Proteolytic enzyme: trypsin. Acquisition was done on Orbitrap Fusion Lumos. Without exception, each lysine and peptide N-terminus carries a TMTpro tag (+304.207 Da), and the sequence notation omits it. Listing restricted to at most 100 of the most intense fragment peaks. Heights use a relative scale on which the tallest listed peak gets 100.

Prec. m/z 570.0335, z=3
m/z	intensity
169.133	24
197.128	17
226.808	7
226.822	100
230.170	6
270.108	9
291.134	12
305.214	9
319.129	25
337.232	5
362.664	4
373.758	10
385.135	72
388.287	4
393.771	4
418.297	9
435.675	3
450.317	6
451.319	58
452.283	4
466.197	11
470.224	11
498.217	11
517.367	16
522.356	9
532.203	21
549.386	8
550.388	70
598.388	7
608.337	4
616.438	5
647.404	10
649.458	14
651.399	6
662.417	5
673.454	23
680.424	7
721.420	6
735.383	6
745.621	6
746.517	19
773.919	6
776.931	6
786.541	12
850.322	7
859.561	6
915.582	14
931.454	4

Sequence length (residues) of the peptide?
11 residues in total.

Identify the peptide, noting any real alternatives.
LVVGLEIGTAK
Reliability: almost certain, 99%

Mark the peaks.
| m/z | ion |
|---|---|
| 451.319 | y1 |
| 522.356 | y2 |
| 680.424 | y4 |
| 418.297 | b1 |
| 517.367 | b2 |
| 616.438 | b3 |
| 673.454 | b4 |
| 786.541 | b5 |
| 915.582 | b6 |
| 662.417 | y4-H2O |
| 305.214 | tag ion |

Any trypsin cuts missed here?
No missed sites.

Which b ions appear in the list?
b1, b2, b3, b4, b5 and b6.

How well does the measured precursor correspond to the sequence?
Referenced to the computed m/z of 570.0337, the error is -0.3 ppm.

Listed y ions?
y1, y2 and y4.